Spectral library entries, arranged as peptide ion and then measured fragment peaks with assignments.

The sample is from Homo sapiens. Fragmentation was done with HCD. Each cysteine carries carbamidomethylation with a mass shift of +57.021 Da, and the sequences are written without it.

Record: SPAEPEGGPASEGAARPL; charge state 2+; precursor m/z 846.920
122.311 -- 6
126.054 -- 7
157.097 -- 8 (a2)
161.717 -- 6
169.096 -- 9 (int PA)
185.091 -- 15 (b2)
224.752 -- 7
229.153 -- 6 (y2)
238.118 -- 11 (b3-H2O)
240.753 -- 6
256.128 -- 42 (b3)
274.091 -- 7
277.488 -- 5
298.140 -- 7 (int PAE)
307.113 -- 5
357.173 -- 10 (a4)
367.159 -- 7 (b4-H2O)
385.169 -- 39 (b4)
385.916 -- 6
425.514 -- 8
456.294 -- 6 (y4)
584.346 -- 8 (y6)
654.829 -- 29 (y14++)
680.456 -- 6
718.379 -- 56
731.130 -- 9
968.515 -- 23 (y10)
978.982 -- 8
1025.533 -- 10 (y11)
1082.550 -- 14 (y12)
1308.658 -- 100 (y14)
1508.701 -- 8
How sure: high, 90%

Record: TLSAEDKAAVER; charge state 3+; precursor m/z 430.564
110.073 -- 2
120.082 -- 2
129.103 -- 16
130.087 -- 1
131.083 -- 8 (int SA-CO)
136.077 -- 5
142.124 -- 2
143.119 -- 4
147.114 -- 1
149.025 -- 1
157.134 -- 2
158.093 -- 1 (y1-NH3)
159.077 -- 10 (int SA)
169.134 -- 1
172.977 -- 1
173.093 -- 2 (int AE-CO)
173.129 -- 2 (int LS-CO)
175.120 -- 12 (y1)
185.129 -- 2
187.145 -- 76 (a2)
196.967 -- 2
201.087 -- 1 (int AE)
201.124 -- 2 (int LS)
208.954 -- 44
210.951 -- 22
215.140 -- 11 (b2)
221.129 -- 1
226.120 -- 4
244.130 -- 5 (int DK)
251.150 -- 2
256.004 -- 12
272.172 -- 2
274.015 -- 9
284.011 -- 100
288.120 -- 1 (int SAE)
304.163 -- 2 (y2)
313.026 -- 79
318.923 -- 8
320.921 -- 17
337.204 -- 2 (y6++)
344.978 -- 1
355.072 -- 9
355.163 -- 1
360.032 -- 2
361.028 -- 2
369.227 -- 5
375.203 -- 4
388.230 -- 1
394.718 -- 5 (y7++)
398.209 -- 1
403.147 -- 2 (int SAED)
403.232 -- 6 (y3)
410.212 -- 1
415.038 -- 1
417.726 -- 2
422.433 -- 1
424.560 -- 1 (p-H2O+++)
447.616 -- 1
450.236 -- 15 (y8-H2O++)
454.958 -- 1
457.443 -- 1
459.243 -- 7 (y8++)
466.251 -- 1
474.270 -- 18 (y4)
494.759 -- 13 (y9++)
496.245 -- 1
498.750 -- 1
498.993 -- 1
504.751 -- 8
523.269 -- 4
529.270 -- 6 (y10-H2O++)
531.254 -- 2
538.275 -- 65 (y10++)
540.267 -- 7
543.260 -- 1
545.308 -- 29 (y5)
549.272 -- 2
553.308 -- 1
553.733 -- 1
559.293 -- 2
567.258 -- 2
584.272 -- 1
589.257 -- 2
594.817 -- 5 (y11++)
602.285 -- 4
620.701 -- 1
640.270 -- 2
652.347 -- 4
673.405 -- 12 (y6)
788.430 -- 14 (y7)
917.478 -- 7 (y8)
948.015 -- 1
1067.907 -- 1
How sure: very high, 99%

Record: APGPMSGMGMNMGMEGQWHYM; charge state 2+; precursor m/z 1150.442
101.071 -- 6 (immonium Q)
104.053 -- 11 (immonium M)
110.071 -- 100 (immonium H)
120.080 -- 19
127.086 -- 12 (int PG-CO)
129.101 -- 6
136.075 -- 39 (immonium Y)
137.115 -- 6
138.054 -- 14
141.102 -- 47 (a2)
155.080 -- 20 (int PG)
159.091 -- 44 (immonium W)
169.097 -- 31 (b2)
175.119 -- 7
185.127 -- 6
204.085 -- 11
226.118 -- 12 (b3)
242.148 -- 6
252.133 -- 6 (int PGP)
273.133 -- 7 (int HY-CO)
296.149 -- 13 (int WH-CO)
301.127 -- 26 (int HY)
313.119 -- 7 (y2)
314.169 -- 6
324.143 -- 29 (int WH)
355.177 -- 6
367.134 -- 6
378.211 -- 13
383.173 -- 24 (int PGPM)
426.214 -- 12 (a5)
446.220 -- 20
450.178 -- 70 (y3)
454.209 -- 22 (b5)
470.205 -- 6 (int PGPMS)
509.220 -- 14 (int GQWH)
513.258 -- 10
522.236 -- 6
523.231 -- 18 (b6-H2O)
541.236 -- 13 (b6)
636.254 -- 35 (y4)
653.294 -- 13
699.833 -- 6
729.303 -- 35 (b8)
783.816 -- 11
821.334 -- 39 (y6)
842.392 -- 13
906.409 -- 13
917.347 -- 19 (b10)
932.363 -- 6 (y7-H2O)
950.374 -- 26 (y7)
959.353 -- 11
980.377 -- 15 (y17-H2O++)
994.381 -- 38 (b19++)
1031.394 -- 12 (b11)
1037.888 -- 13 (y18++)
1038.395 -- 26 (y18++ M+1)
1062.908 -- 6
1066.384 -- 18 (y19++)
1066.896 -- 31 (b20-H2O++)
1075.910 -- 19 (b20++)
1076.411 -- 28 (b20++ M+1)
1114.920 -- 41 (y20++)
1119.900 -- 6
1120.416 -- 15 (y9-H2O)
1129.561 -- 6
1133.423 -- 6
1138.425 -- 44 (y9)
1141.428 -- 15 (p-H2O++)
1141.920 -- 23 (p-NH3++)
1143.580 -- 12
1148.092 -- 11
1162.438 -- 6 (b12)
1212.581 -- 6
1266.590 -- 13
1269.480 -- 20 (y10)
1316.604 -- 6
1375.690 -- 11
1377.146 -- 6
1383.499 -- 20 (y11)
1384.521 -- 21
1398.648 -- 6
1403.596 -- 6
1422.521 -- 6
1479.530 -- 13 (b15)
1514.531 -- 9 (y12)
1571.583 -- 40 (y13)
1624.732 -- 6
1664.604 -- 13 (b17)
1665.618 -- 16 (b17 M+1)
1666.565 -- 10
1702.617 -- 6 (y14)
1759.622 -- 22 (y15)
1760.648 -- 26
1761.608 -- 17
1846.653 -- 15 (y16)
1847.653 -- 21 (y16 M+1)
1850.681 -- 12 (b18)
1851.652 -- 18
2131.756 -- 19 (y19)
2133.719 -- 11
How sure: very high, 99%

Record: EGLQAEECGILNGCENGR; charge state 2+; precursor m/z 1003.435
126.054 -- 12
136.075 -- 4
138.054 -- 16
168.065 -- 4
171.626 -- 3
173.091 -- 5 (int AE-CO)
175.119 -- 36 (y1)
183.076 -- 6 (int AE-H2O)
186.076 -- 4
187.071 -- 30 (b2)
200.102 -- 5 (int QA)
201.086 -- 4 (int AE)
204.086 -- 12
213.086 -- 4
213.122 -- 12
232.140 -- 18 (y2)
242.148 -- 21 (int LQ)
249.090 -- 12
254.149 -- 14
259.090 -- 5 (int EE)
274.092 -- 5
280.164 -- 3
282.144 -- 27 (b3-H2O)
299.171 -- 27 (int GLQ)
300.153 -- 14 (b3)
310.176 -- 35
311.138 -- 3
311.175 -- 6
312.117 -- 4
317.180 -- 7
325.184 -- 3
329.146 -- 4 (int QAE)
339.166 -- 47
346.180 -- 22 (y3)
362.173 -- 4
369.142 -- 6
370.207 -- 3 (int GLQA)
382.208 -- 3
401.287 -- 6
410.202 -- 46 (b4-H2O)
424.255 -- 5
428.211 -- 12 (b4)
441.161 -- 5
452.248 -- 32
471.253 -- 3 (a5)
475.219 -- 5 (y4)
481.240 -- 32 (b5-H2O)
482.228 -- 5 (b5-NH3)
498.182 -- 3
499.249 -- 14 (b5)
530.329 -- 6
551.318 -- 17
569.204 -- 3
585.178 -- 3
610.278 -- 15 (b6-H2O)
628.317 -- 32
635.253 -- 7 (y5)
659.371 -- 42
660.262 -- 3
677.791 -- 3
692.275 -- 55 (y6)
739.324 -- 6 (b7-H2O)
756.376 -- 16
757.345 -- 5 (b7)
773.367 -- 3
789.281 -- 9 (y7-NH3)
802.367 -- 4
806.318 -- 72 (y7)
831.419 -- 62
844.851 -- 6 (y15-H2O++)
902.375 -- 12 (y8-NH3)
919.403 -- 100 (y8)
930.372 -- 6
985.473 -- 6
986.442 -- 11
993.980 -- 6
995.009 -- 4
995.477 -- 5
1032.484 -- 14 (y9)
1089.509 -- 45 (y10)
1200.548 -- 3 (b11)
1232.524 -- 5 (y11-NH3)
1240.651 -- 7
1242.579 -- 5
1249.542 -- 51 (y11)
1282.688 -- 5
1327.672 -- 20
1361.566 -- 7 (y12-NH3)
1378.579 -- 53 (y12)
1384.592 -- 6
1385.563 -- 5
1409.025 -- 4
1455.735 -- 15
1456.720 -- 6
1489.617 -- 4 (y13-H2O)
1490.604 -- 5 (y13-NH3)
1507.620 -- 43 (y13)
1561.636 -- 4 (y14-NH3)
1578.663 -- 49 (y14)
1690.665 -- 4
How sure: very high, 99%